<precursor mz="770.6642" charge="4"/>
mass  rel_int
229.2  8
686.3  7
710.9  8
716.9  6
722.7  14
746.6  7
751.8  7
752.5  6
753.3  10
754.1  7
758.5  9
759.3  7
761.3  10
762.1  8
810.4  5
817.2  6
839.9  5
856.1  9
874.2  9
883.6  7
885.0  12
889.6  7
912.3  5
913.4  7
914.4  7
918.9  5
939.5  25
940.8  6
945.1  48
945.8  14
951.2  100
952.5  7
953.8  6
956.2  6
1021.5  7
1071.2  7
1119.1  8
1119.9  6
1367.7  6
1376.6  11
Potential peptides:
  VVGAVVSVVPVVGNTMDAAIDTAADTLDAVPL	60%
  other	40%
Marked peaks: 229.2 -> y2; 810.4 -> b9; 883.6 -> b19(2+); 889.6 -> b10-18; 914.4 -> y9; 1119.1 -> b24(2+); 1376.6 -> b29(2+)

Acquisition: The study covers Bathymodiolus thermophilus and Bathymodiolus azoricus. Experimental condition: material: gill tissue. Enzyme used for proteolysis: trypsin. Expect fragment mass errors of up to 0.5 m/z.